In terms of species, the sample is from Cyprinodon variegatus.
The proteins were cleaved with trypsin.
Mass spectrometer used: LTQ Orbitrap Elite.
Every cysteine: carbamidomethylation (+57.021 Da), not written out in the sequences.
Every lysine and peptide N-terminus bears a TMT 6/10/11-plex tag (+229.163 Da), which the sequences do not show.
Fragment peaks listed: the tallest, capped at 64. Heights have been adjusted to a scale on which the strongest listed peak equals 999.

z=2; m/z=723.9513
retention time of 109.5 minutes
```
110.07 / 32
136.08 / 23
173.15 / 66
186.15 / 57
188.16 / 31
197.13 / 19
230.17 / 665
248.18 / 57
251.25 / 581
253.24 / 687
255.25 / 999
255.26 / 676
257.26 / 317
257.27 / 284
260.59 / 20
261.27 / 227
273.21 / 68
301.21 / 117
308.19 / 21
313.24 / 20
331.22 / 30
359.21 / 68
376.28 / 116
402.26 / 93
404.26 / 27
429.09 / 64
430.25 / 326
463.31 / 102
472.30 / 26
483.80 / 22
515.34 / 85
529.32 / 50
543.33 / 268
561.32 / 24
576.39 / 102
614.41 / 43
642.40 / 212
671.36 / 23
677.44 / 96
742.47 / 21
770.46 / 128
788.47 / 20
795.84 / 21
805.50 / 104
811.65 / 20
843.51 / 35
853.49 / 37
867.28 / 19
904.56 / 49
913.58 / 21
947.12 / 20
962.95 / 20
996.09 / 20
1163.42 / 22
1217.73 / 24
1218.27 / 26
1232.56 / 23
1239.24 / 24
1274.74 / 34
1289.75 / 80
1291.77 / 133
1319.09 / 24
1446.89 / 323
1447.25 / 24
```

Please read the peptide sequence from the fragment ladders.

Precursor neutral mass is 1445.888 Da (m/z 723.9513, charge state 2+).

For the y series, read from the C-terminus and start from water plus a proton (19.018):
y1 376.28: +357.26 = K(+229.16)
y2 463.31: +87.03 = S
y3 576.39: +113.08 = L/I
y4 677.44: +101.05 = T
y5 805.50: +128.06 = Q
y6 904.56: +99.06 = V
Whole peptide (MH+) minus the last y ion: 542.34 = residues not identified by this step

Take a proton (1.007) as the start and read the b series from the N-terminus:
b1 301.21: +300.20 = A with the terminal +229.16
b2 430.25: +129.04 = E
b3 543.33: +113.08 = L/I
b4 642.40: +99.07 = V
b5 770.46: +128.06 = Q

The match is AELVQTLSK (calculated mass 1445.886 Da). The ladders do not distinguish L from I.

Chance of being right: 0.99
Labelled peaks:
| m/z | ion |
|---|---|
| 230.17 | intact tag |
| 273.21 | a1+ |
| 301.21 | b1+ |
| 376.28 | y1+ |
| 402.26 | a2+ |
| 430.25 | b2+ |
| 463.31 | y2+ |
| 515.34 | a3+ |
| 543.33 | b3+ |
| 576.39 | y3+ |
| 614.41 | a4+ |
| 642.40 | b4+ |
| 677.44 | y4+ |
| 742.47 | a5+ |
| 770.46 | b5+ |
| 788.47 | y5-NH3+ |
| 805.50 | y5+ |
| 853.49 | b6-H2O+ |
| 904.56 | y6+ |
| 1446.89 | parent+ |